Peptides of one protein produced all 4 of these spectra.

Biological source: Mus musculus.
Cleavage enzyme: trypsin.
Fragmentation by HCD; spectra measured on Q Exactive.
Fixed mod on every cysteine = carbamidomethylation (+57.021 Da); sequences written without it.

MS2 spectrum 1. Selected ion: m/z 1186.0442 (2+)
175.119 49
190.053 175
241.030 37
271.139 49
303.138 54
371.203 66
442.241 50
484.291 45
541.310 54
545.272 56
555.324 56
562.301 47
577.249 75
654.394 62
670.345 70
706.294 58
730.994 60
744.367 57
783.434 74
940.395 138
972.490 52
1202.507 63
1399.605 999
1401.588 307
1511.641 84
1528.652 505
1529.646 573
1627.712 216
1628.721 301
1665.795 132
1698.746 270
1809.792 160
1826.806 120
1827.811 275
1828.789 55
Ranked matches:
  [Acetyl]-M[Oxidation]LK[GG]QAVEPTGGFSFENCQR (confidence 99%)
Fragment assignments:
| m/z | ion |
|---|---|
| 1399.605 | y12 |
| 1529.646 | y13 isotope |
| 1528.652 | y13 |
| 1628.721 | y14 isotope |
| 1698.746 | y15 |
| 1627.712 | y14 |
| 190.053 | b1 |
| 1809.792 | y16-NH3 |
| 940.395 | y7 |
| 1665.795 | b14 |
| 1826.806 | y16 |
| 1511.641 | y13-NH3 |
| 577.249 | y4 |
| 371.203 | internal K[GG]Q |
| 706.294 | y5 |
| 744.367 | b5 |
| 555.324 | internal LK[GG]QA |
| 545.272 | b3 |
| 303.138 | b2 |
| 541.310 | internal K[GG]QAV |
| 972.490 | b7 |
| 442.241 | internal K[GG]QA |
| 175.119 | y1 |
| 484.291 | internal LK[GG]Q |

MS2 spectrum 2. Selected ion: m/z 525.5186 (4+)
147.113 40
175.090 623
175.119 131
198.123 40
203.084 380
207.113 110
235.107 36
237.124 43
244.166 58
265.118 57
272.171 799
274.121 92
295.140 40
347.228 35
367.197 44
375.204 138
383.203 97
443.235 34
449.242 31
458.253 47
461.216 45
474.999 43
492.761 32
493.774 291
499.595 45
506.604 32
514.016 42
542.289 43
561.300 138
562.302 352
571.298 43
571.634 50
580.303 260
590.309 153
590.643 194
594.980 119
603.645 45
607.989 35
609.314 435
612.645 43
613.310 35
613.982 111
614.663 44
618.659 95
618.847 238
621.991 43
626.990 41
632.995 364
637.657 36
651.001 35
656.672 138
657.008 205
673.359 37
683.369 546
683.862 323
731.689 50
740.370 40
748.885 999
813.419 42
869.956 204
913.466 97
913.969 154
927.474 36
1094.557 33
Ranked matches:
  MAASK[GG]MELHALSTGREPR (confidence 99%)
Fragment assignments:
| m/z | ion |
|---|---|
| 748.885 | y13^2 |
| 272.171 | y2 |
| 175.090 | a2 |
| 683.369 | y12^2 |
| 609.314 | y15^3 |
| 203.084 | b2 |
| 632.995 | y16^3 |
| 562.302 | y10^2 |
| 493.774 | y9^2 |
| 580.303 | y14^3 |
| 618.847 | y11^2 |
| 657.008 | y17^3 isotope |
| 869.956 | y14^2 |
| 913.969 | y15^2 isotope |
| 656.672 | y17^3 |
| 375.204 | y10^3 |
| 175.119 | y1 |
| 913.466 | y15^2 |
| 383.203 | y3-H2O |
| 274.121 | b3 |
| 458.253 | y8^2 |
| 499.595 | y13^3 |
| 461.216 | internal SK[GG]M |
| 474.999 | y16^4 |
| 740.370 | y13-NH3^2 |
| 449.242 | y8-H2O^2 |

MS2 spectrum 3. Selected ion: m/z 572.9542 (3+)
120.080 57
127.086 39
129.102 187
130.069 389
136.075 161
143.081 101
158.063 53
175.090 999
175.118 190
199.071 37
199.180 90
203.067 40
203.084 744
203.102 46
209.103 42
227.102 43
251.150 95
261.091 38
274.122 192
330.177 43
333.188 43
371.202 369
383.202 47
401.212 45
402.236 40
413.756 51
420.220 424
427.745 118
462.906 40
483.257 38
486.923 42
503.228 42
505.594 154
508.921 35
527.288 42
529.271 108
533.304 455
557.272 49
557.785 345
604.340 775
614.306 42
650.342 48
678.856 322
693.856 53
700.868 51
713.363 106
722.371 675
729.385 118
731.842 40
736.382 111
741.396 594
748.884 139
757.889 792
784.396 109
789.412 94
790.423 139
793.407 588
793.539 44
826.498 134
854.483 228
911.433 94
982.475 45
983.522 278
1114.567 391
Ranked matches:
  MAASK[GG]MELHALSTGR (confidence 99%)
Fragment assignments:
| m/z | ion |
|---|---|
| 175.090 | a2 |
| 757.889 | y13^2 |
| 604.340 | y6 |
| 203.084 | b2 |
| 722.371 | y12^2 |
| 741.396 | y7 |
| 793.407 | y14^2 |
| 533.304 | y5 |
| 420.220 | y4 |
| 1114.567 | y10 |
| 371.202 | y7^2 |
| 557.785 | y10^2 |
| 678.856 | y11^2 |
| 983.522 | y9 |
| 854.483 | y8 |
| 274.122 | b3 |
| 175.118 | y1 |
| 505.594 | y13^3 |
| 748.884 | y13-H2O^2 |
| 427.745 | y8^2 |
| 784.396 | y14-H2O^2 |
| 529.271 | y14^3 |
| 713.363 | y12-H2O^2 |
| 143.081 | internal AA |
| 251.150 | internal LH |
| 383.202 | internal ASK[GG]-H2O |
| 401.212 | internal ASK[GG] |
| 333.188 | y3 |
| 330.177 | internal SK[GG] |
| 503.228 | internal K[GG]ME |
| 209.103 | internal HA |
| 261.091 | internal ME |
| 483.257 | y9-H2O^2 |

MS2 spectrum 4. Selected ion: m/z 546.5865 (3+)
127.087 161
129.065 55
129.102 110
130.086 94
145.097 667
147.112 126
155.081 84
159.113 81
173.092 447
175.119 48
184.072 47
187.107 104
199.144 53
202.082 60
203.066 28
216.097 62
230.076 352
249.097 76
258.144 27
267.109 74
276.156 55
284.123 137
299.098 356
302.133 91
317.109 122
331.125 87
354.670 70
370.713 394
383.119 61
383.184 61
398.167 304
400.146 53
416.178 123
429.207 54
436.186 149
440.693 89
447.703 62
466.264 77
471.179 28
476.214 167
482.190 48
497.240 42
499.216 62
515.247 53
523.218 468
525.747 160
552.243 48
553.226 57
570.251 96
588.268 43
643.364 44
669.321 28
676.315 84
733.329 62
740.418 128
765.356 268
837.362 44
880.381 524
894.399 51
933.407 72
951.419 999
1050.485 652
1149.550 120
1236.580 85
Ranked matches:
  ATNDSVVADK[GG]SCEK (confidence 99%)
Fragment assignments:
| m/z | ion |
|---|---|
| 951.419 | y7 |
| 145.097 | a2 |
| 1050.485 | y8 |
| 880.381 | y6 |
| 523.218 | y4 |
| 173.092 | b2 |
| 299.098 | internal NDS-H2O |
| 230.076 | internal ND |
| 765.356 | y5 |
| 476.214 | y7^2 |
| 525.747 | y8^2 |
| 436.186 | y3 |
| 284.123 | internal DSV-H2O |
| 147.112 | y1 |
| 416.178 | internal NDSV |
| 317.109 | internal NDS |
| 1149.550 | y9 |
| 129.102 | y1-H2O |
| 187.107 | internal SV |
| 570.251 | b6-H2O |
| 130.086 | y1-NH3 |
| 302.133 | internal DSV |
| 440.693 | y6^2 |
| 331.125 | internal TND |
| 1236.580 | y10 |
| 155.081 | b2-H2O |
| 676.315 | y11^2 |
| 159.113 | internal SV-CO |
| 933.407 | y7-H2O |
| 733.329 | y12^2 |
| 216.097 | internal TN |
| 383.184 | y5^2 |
| 202.082 | internal ND-CO |
| 276.156 | y2 |
| 429.207 | internal ADK[GG] |
| 199.144 | internal VV |
| 588.268 | b6 |
| 471.179 | b5-H2O |
| 669.321 | b7-H2O |
| 203.066 | internal DS |
| 258.144 | y2-H2O |

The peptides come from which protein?
Proteasome subunit beta type-10 (Psmb10, O35955).

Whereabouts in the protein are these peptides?
MLKQAVEPTGGFSFENCQR (1-19), ATNDSVVADKSCEK (59-72), MAASKMELHALSTGR (97-111), MAASKMELHALSTGREPR (97-114).

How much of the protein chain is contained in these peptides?
The covered part amounts to 51 of 273 residues (19%).